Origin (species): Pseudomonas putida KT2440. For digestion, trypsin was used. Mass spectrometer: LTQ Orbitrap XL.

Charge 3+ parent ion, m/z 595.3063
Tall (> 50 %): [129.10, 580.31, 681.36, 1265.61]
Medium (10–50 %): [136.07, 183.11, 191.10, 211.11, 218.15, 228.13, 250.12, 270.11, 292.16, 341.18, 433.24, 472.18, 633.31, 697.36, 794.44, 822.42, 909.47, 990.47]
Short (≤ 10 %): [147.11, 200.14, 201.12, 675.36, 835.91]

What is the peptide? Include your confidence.
LNYKPC[Carbamidomethyl]VDITFGSAAK
Confidence: near certain

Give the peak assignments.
{"147.11": "y_1", "218.15": "y_2", "433.24": "y_5", "580.31": "y_6", "681.36": "y_7", "341.18": "y_7^2", "794.44": "y_8", "909.47": "y_9", "1265.61": "y_12", "633.31": "y_12^2", "697.36": "y_13^2", "835.91": "y_15^2", "228.13": "b_2", "990.47": "b_8", "129.10": "y_1-H2O", "201.12": "y_2-NH3", "211.11": "b_2-NH3", "200.14": "a_2", "292.16": "int(YK)", "472.18": "int(PC[Carbamidomethyl]VD)", "136.07": "immonium Y"}

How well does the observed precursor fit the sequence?
Referenced to the computed m/z of 595.3064, the error is -0.2 ppm.

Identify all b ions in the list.
b2 and b8.

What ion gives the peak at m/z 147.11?
At m/z 147.11: y_1, corresponding to the last residue (K), charge 1+.